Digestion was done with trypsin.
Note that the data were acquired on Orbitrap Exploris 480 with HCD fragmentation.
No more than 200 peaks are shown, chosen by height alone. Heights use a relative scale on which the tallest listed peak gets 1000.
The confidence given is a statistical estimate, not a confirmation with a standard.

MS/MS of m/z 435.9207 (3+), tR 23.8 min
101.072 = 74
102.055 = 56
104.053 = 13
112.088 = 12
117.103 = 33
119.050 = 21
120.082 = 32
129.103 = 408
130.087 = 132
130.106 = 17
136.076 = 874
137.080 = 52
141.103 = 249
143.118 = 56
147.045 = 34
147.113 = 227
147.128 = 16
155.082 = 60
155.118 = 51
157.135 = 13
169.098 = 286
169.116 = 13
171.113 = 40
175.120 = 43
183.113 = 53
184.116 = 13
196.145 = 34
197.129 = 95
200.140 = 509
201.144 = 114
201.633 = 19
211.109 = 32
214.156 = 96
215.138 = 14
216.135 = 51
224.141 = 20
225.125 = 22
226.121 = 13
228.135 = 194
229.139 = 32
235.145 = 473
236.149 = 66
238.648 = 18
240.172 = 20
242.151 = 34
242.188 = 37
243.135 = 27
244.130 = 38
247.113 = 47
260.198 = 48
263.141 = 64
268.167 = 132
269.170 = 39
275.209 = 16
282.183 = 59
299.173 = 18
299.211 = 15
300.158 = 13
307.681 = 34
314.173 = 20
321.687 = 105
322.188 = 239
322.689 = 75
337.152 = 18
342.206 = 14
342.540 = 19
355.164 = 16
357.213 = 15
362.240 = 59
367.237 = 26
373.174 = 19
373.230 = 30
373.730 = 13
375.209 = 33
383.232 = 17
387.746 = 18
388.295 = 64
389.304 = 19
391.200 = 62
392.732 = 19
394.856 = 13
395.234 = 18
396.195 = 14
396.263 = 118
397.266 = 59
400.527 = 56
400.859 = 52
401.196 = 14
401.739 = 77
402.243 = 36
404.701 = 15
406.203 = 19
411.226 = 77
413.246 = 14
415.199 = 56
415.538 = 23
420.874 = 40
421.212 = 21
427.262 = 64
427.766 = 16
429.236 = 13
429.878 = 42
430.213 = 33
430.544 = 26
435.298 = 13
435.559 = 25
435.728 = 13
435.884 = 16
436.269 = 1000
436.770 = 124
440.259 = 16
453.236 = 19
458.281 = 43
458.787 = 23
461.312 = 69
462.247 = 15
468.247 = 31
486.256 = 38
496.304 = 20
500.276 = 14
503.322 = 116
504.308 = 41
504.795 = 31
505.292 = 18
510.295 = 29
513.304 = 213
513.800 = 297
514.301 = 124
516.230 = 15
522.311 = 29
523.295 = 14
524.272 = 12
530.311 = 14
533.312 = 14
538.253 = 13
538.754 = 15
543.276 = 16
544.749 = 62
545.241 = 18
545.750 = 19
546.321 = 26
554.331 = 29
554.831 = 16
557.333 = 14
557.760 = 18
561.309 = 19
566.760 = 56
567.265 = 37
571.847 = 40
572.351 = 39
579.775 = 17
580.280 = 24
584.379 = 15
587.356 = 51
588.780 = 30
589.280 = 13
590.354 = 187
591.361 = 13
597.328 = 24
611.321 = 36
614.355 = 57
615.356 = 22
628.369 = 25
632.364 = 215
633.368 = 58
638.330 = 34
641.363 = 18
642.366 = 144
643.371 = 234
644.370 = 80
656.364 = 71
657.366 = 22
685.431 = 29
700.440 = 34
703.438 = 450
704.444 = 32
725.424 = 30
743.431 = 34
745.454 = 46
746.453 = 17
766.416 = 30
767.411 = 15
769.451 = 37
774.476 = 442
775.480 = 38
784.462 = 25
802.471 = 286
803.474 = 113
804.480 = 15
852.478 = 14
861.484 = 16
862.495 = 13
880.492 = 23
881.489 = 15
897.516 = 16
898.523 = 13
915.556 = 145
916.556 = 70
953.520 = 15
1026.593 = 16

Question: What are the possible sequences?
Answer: YVQLGLEDKIK
Posterior probability: 0.99

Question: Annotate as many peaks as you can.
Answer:
101.072	Imm-Q
102.055	Imm-E
129.103	y1-H2O+
130.087	y1-NH3+
130.106	y1-H2O+ isotope
136.076	Imm-Y
137.080	Imm-Y isotope
147.113	y1+
235.145	a2+
236.149	a2+ isotope
242.188	y2-H2O+
260.198	y2+
263.141	b2+
299.173	int. QLG
300.158	int. GLE
307.681	y5-H2O++
355.164	int. EDK-H2O
357.213	int. DKI
373.174	int. EDK
373.230	y6++
373.730	y6++ isotope
388.295	y3+
391.200	b3+
392.732	y7-H2O++
401.739	y7++
402.243	y7++ isotope
458.281	y8++
458.787	y8++ isotope
486.256	int. LEDK
503.322	y4+
513.304	y9-H2O++
513.800	y9-NH3++
514.301	y9-NH3++ isotope
522.311	y9++
533.312	a5+
561.309	b5+
571.847	y10++
572.351	y10++ isotope
614.355	y5-H2O+
615.356	y5-H2O+ isotope
632.364	y5+
633.368	y5+ isotope
745.454	y6+
746.453	y6+ isotope
784.462	y7-H2O+
802.471	y7+
803.474	y7+ isotope
804.480	y7+ 2nd isotope
915.556	y8+
916.556	y8+ isotope
1026.593	y9-NH3+